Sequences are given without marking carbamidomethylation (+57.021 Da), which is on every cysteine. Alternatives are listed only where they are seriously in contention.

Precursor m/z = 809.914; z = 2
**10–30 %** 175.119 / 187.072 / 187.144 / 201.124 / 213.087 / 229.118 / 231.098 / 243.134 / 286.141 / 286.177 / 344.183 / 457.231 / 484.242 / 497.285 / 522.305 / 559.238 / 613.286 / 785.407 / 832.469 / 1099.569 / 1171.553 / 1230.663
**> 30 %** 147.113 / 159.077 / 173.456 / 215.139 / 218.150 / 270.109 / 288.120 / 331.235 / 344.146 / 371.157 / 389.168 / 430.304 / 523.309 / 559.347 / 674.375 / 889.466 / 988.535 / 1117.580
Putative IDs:
  TGETLEVSENEVIAK (99%)
Modified residues: none
Molecular formula: C68H115N17O28
Calculated mass: 1617.8097 Da
Explained intensity: 72%
Bonds covered: 11 of 14
Source protein: Proline--tRNA ligase (proS, A0A323U1A0)
Residues: 545-559
Organism: Fusobacterium nucleatum
Peak identities:
y1: 147.113
y2: 218.150
y3: 331.235
y4: 430.304
y5: 559.347
y8: 889.466
y9: 988.535
y10: 1117.580
y11: 1230.663
b2: 159.077
b3: 288.120
b4: 389.168
y2-NH3: 201.124
y7-NH3: 785.407
y10-H2O: 1099.569
b3-H2O: 270.109
b4-H2O: 371.157
b5-H2O: 484.242
b6-H2O: 613.286
internal-GE: 187.072
internal-TL-CO: 187.144
internal-ET-H2O: 213.087
internal-TL: 215.139
internal-EV: 229.118
internal-ET: 231.098
internal-LE: 243.134
internal-ETL: 344.183

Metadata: Source organism: Fusobacterium nucleatum subsp. nucleatum ATCC 23726. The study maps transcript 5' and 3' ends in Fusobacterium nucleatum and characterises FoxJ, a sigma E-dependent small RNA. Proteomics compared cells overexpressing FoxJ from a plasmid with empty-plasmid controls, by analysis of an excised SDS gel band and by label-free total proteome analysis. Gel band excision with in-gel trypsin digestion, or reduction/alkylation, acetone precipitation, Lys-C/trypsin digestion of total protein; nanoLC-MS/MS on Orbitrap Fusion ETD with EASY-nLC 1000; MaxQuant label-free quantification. Sample details: strain: ATCC 23726; material: cells; genome: NZ_CP028109.1. For digestion, trypsin was used. Tandem mass spectra were obtained on Orbitrap Fusion by means of HCD fragmentation.